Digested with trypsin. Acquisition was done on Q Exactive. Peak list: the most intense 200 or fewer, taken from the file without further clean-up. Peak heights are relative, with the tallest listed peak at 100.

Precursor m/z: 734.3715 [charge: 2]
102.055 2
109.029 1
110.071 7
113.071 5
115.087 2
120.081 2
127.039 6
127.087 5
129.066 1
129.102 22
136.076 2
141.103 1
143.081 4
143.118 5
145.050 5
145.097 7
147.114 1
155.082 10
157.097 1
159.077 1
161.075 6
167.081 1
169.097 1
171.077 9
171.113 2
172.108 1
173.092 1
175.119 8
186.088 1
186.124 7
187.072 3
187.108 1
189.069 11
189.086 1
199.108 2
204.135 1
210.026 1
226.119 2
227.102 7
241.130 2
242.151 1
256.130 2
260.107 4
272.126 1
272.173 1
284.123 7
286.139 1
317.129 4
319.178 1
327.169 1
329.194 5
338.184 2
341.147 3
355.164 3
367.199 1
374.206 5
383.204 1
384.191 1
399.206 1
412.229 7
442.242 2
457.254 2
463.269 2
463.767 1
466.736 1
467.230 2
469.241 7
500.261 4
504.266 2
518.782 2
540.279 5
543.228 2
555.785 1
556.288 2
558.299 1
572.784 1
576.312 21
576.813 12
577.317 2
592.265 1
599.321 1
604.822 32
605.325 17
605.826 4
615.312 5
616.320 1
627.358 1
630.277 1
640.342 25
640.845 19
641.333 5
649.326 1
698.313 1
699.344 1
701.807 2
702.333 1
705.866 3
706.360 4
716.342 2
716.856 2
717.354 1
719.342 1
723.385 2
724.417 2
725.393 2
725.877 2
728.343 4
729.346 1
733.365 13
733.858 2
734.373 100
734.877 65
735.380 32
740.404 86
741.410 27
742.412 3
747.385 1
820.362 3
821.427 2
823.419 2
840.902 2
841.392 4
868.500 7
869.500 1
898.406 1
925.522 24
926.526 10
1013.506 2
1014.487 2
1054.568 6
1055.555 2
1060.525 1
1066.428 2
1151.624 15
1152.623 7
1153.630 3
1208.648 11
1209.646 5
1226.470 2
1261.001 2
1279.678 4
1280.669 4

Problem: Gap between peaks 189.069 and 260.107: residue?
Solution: Gap: 71.038 | Match: alanine (A) | Residue mass: 71.037

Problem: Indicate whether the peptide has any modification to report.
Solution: Yes, the peptide carries oxidation on P9.

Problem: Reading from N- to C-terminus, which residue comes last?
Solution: That is arginine (R).

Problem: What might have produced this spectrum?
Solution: GMAGPEGKP[+15.9949]GLQGPR [fairly confident]

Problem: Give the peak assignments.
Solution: {"102.06": "immonium E", "127.09": "int(GP-CO)", "129.07": "int(AG)", "143.08": "int(P[+15.9949]G-CO)", "143.12": "int(GL-CO)", "155.08": "int(GP)", "159.08": "int(EG-CO)", "161.08": "a2", "171.08": "int(P[+15.9949]G)", "171.11": "int(GL)", "175.12": "y1", "186.09": "int(QG)", "186.12": "int(GK)", "187.07": "int(EG)", "189.07": "b2", "199.11": "int(PE-CO)", "226.12": "int(AGP)", "227.10": "int(PE)", "242.15": "int(KP[+15.9949])", "260.11": "b3", "272.17": "y2", "284.12": "int(GPE)", "317.13": "b4", "329.19": "y3", "341.15": "int(GPEG)", "355.16": "int(AGPE)", "457.25": "y4", "463.27": "y9^2", "463.77": "y9^2 isotope", "469.24": "int(P[+15.9949]GLQG)", "518.78": "y10-H2O^2", "543.23": "b6", "576.31": "y11^2", "576.81": "y11^2 isotope", "577.32": "y11^2 2nd isotope", "604.82": "y12^2", "605.33": "y12^2 isotope", "605.83": "y12^2 2nd isotope", "627.36": "y6", "640.34": "y13^2", "640.85": "y13^2 isotope", "705.87": "y14^2", "723.39": "y7-NH3", "728.34": "b8", "729.35": "b8 isotope", "734.37": "p^2", "734.88": "p^2 isotope", "735.38": "p^2 2nd isotope", "740.40": "y7", "741.41": "y7 isotope", "742.41": "y7 2nd isotope", "841.39": "b9", "868.50": "y8", "869.50": "y8 isotope", "898.41": "b10", "925.52": "y9", "926.53": "y9 isotope", "1054.57": "y10", "1151.62": "y11", "1152.62": "y11 isotope", "1153.63": "y11 2nd isotope", "1208.65": "y12", "1209.65": "y12 isotope", "1279.68": "y13"}

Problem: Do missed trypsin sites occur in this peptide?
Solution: Zero missed sites.